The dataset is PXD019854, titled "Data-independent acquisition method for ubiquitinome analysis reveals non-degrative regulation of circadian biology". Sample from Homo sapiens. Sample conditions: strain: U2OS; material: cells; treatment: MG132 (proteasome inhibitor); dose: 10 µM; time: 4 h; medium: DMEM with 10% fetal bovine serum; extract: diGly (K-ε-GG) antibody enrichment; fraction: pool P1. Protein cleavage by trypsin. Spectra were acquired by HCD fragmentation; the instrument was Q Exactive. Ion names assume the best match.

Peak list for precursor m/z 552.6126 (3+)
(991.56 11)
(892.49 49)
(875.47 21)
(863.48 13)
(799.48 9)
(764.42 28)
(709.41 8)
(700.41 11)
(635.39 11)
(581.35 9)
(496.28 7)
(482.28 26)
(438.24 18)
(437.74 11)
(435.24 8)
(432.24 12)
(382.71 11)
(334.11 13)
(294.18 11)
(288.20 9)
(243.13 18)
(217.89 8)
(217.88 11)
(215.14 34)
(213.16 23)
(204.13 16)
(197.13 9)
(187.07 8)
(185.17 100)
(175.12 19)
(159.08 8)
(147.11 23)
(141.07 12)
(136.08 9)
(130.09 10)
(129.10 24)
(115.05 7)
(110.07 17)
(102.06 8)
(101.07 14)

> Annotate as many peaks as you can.
175.12 y1
288.20 y2
482.28 y4
581.35 y5
709.41 y6
187.07 b2
334.11 b3
159.08 a2
101.07 immonium Q
102.06 immonium E
110.07 immonium H

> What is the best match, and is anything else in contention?
ADM(ox)LEK(gg)EQVGHIR
P(correct): 99%

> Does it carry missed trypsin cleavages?
No, none.

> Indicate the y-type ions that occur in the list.
y1, y2, y4, y5 and y6.

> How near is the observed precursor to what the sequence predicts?
Calculated m/z 552.6105 implies an error of +3.8 ppm.

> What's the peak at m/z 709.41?
The identity of the m/z 709.41 peak is y6: the last 6 residues (QVGHIR), charge 1+.